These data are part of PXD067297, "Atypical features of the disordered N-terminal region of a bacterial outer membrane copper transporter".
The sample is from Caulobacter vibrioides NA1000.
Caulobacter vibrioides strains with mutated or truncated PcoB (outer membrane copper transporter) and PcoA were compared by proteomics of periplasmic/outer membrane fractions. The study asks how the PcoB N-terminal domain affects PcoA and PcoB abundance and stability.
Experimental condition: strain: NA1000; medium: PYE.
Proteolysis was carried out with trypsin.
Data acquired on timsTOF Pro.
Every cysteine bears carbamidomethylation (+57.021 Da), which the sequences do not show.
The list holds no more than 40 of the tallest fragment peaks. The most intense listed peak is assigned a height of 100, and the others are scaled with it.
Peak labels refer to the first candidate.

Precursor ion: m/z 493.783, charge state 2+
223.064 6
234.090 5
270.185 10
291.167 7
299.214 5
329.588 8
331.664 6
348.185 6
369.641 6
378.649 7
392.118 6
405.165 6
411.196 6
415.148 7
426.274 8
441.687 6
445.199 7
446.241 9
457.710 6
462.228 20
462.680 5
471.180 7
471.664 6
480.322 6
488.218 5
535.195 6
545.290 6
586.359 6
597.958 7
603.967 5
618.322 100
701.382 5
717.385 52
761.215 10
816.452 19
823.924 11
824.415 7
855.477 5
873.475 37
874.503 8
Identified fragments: 291.167 is y(3)+ +SGK, 348.185 is y(4)+ +G, 462.228 is y(5)+ +N, 618.322 is y(7)+ +GV, 717.385 is y(8)+ +V, 816.452 is y(9)+ +V, 873.475 is y(10)+ +G, 270.185 is b(3)+ +IGV, 426.274 is b(5)+ +VG, 445.199 is y(5)-NH3+, 855.477 is y(10)-H2O+
Peptide candidates:
* IGVVGVNGSGK	confident
Formula: C42H75N13O14
Monoisotopic mass: 985.5556 Da
Share of listed intensity explained: 59%
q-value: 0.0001
Organism: Caulobacter vibrioides
Observed mass: 985.551 Da